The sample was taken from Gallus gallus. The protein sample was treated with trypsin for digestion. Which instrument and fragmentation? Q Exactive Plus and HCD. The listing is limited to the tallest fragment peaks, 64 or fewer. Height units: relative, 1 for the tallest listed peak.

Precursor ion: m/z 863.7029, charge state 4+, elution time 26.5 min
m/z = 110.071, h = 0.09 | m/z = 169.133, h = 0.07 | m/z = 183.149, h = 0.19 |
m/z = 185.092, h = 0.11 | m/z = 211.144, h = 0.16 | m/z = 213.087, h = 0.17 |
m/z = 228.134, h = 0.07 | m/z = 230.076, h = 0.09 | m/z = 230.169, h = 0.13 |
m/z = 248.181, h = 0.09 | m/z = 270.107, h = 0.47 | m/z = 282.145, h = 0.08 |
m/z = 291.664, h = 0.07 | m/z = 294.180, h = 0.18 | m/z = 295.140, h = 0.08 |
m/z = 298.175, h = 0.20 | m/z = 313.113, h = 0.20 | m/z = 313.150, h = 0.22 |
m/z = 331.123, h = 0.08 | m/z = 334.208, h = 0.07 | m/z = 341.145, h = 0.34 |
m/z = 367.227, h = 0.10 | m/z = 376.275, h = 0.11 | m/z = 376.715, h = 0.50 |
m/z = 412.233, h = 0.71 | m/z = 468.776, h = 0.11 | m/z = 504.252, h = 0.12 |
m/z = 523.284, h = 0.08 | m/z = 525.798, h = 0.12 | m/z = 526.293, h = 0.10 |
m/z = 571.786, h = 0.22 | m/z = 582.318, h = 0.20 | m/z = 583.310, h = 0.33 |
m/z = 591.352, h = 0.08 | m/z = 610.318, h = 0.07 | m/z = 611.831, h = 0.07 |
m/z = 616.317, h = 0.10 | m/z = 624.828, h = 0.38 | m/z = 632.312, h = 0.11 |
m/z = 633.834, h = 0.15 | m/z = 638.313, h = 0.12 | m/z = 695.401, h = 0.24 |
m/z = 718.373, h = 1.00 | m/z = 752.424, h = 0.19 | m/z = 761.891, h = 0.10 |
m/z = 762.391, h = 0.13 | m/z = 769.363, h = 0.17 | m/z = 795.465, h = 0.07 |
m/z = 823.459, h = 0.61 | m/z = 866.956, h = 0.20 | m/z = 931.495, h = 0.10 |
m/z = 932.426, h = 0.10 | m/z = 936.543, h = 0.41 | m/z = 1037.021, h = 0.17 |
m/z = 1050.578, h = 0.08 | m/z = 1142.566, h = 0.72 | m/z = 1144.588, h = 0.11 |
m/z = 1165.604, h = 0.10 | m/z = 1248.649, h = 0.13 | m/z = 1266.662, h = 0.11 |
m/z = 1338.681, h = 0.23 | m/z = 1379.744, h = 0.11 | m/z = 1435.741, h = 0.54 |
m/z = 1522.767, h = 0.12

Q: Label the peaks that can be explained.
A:
y5: 504.252
y6 +Q: 632.312
y7 +H: 769.363
y8 +Y: 932.426
y10 +PL: 1142.566
y10(2+): 571.786
y12 +PV: 1338.681
y13 +P: 1435.741
y13(2+): 718.373
y14 +S: 1522.767
y14(2+): 761.891
y16(2+) +PL: 866.956
y20(2+): 1037.021
b1 +(tmt)-H: 367.227
b3 +SQ: 582.318
b3(2+): 291.664
b4 +L: 695.401
b5 +G: 752.424
b5(2+): 376.715
b6 +A: 823.459
b6(2+): 412.233
b7 +I: 936.543
b7(2+): 468.776
b8 +N: 1050.578
b8(2+): 525.798
b9 +D: 1165.604
b9(2+): 583.310
b10 +T: 1266.662
b10(2+): 633.834
b11 +I: 1379.744
b10-18: 1248.649
b10-18(2+): 624.828
a6: 795.465
internal-IP-28: 183.149
internal-SP: 185.092
internal-IP: 211.144
internal-PD: 213.087
internal-IN: 228.134
internal-ND: 230.076
internal-PDG: 270.107
internal-SPP: 282.145
internal-PPV: 294.180
internal-PLS: 298.175
internal-NDT-18: 313.113
internal-NDT: 331.123
internal-PDGA: 341.145
internal-PLSPPV: 591.352
Imm-H: 110.071
whole tag: 230.169
y14(2+) M+1: 762.391

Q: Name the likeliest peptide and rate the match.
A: (tmt)-HSQLGAINDTIPDGAPLSPPVPLYHQAGNSR (prob. 99%)

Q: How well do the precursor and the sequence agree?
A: m/z (calc) = 863.7035; error = -0.6 ppm.

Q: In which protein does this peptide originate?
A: Plakophilin-2 (PKP2, A0A8V0Y9L5), residues 207 to 237.

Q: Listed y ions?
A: y5, y6, y7, y8, y10, y12, y13, y14, y16 and y20.

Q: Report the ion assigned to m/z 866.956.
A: It is y16(2+) at m/z 866.956: the last 16 residues (PLSPPVPLYHQAGNSR), charge 2+.